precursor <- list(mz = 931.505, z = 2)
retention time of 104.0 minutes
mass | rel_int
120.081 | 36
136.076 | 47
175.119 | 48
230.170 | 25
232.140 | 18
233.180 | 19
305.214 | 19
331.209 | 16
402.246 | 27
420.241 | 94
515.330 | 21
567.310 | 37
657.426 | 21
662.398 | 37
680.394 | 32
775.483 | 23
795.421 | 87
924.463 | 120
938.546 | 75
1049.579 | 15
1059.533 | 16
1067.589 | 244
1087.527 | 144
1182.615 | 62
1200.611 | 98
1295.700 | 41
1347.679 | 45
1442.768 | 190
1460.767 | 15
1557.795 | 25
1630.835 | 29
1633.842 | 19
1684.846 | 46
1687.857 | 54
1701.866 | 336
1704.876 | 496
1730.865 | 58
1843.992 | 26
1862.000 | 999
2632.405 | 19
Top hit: [+304.2071]-DFLDEYIFLAVGR
Estimated confidence: 0.99
Modified residues: a TMTpro tag on the N-terminus | Chemical formula: C82[13C]7H133N17[15N]2O24 | Explained intensity: 69% | Bonds covered: 12 of 12 | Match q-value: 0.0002 | Order not shown by the fragments: none
Peaks accounted for: y1+ 175.12 | y2+ 232.14 | y3+ 331.21 | y4+ 402.25 | y5+ 515.33 | y6+ 662.40 | y7+ 775.48 | y8+ 938.55 | y9+ 1067.59 | y10+ 1182.62 | y11+ 1295.70 | y12+ 1442.77 | b1+ 420.24 | b2+ 567.31 | b3+ 680.39 | b4+ 795.42 | b5+ 924.46 | b6+ 1087.53 | b7+ 1200.61 | b8+ 1347.68 | b9+ 1460.77 | y9-H2O+ 1049.58 | a6+ 1059.53 | prec+ 1862.00 | F immonium 120.08 | Y immonium 136.08 | tag ion 305.21

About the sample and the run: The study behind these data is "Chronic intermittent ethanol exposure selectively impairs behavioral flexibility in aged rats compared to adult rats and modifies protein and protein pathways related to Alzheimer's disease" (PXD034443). Derived from Rattus norvegicus. Sample details: material: hippocampus; time: aged (70 weeks old at start); tmt mix: ethanol gavage and water gavage rats; fraction: 6. The proteins underwent trypsin digestion. The instrument in this experiment was Q Exactive HF.